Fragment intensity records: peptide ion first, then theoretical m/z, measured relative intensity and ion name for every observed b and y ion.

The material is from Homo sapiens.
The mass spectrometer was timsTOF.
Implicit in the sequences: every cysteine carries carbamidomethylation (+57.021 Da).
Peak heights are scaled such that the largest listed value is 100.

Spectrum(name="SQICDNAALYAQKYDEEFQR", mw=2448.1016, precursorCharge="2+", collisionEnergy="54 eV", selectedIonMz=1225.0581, ms2=[(604.240, 21, "b5"), (708.331, 56, "y5"), (718.282, 100, "b6"), (823.358, 45, "y6"), (860.357, 30, "b8"), (973.441, 34, "b9"), (1660.797, 42, "y13")])

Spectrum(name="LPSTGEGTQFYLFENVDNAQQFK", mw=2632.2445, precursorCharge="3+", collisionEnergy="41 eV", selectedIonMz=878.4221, ms2=[(585.288, 46, "b6"), (621.336, 52, "y5"), (642.309, 45, "b7"), (670.318, 70, "y11²⁺"), (735.378, 21, "y6"), (743.357, 20, "b8"), (850.405, 72, "y7"), (871.416, 48, "b9"), (949.474, 100, "y8"), (1018.484, 81, "b10"), (1063.517, 44, "y9"), (1181.547, 73, "b11"), (1192.559, 46, "y10"), (1294.631, 23, "b12"), (1441.700, 41, "b13")])

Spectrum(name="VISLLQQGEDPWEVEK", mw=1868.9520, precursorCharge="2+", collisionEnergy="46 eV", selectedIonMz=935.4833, ms2=[(375.224, 28, "y3"), (413.276, 60, "b4"), (504.266, 31, "y4"), (526.360, 44, "b5"), (782.477, 45, "b7"), (787.398, 100, "y6"), (839.499, 37, "b8"), (902.425, 8, "y7"), (968.541, 45, "b9"), (1031.468, 54, "y8"), (1083.568, 45, "b10"), (1088.490, 33, "y9"), (1216.548, 69, "y10"), (1657.807, 18, "y14")])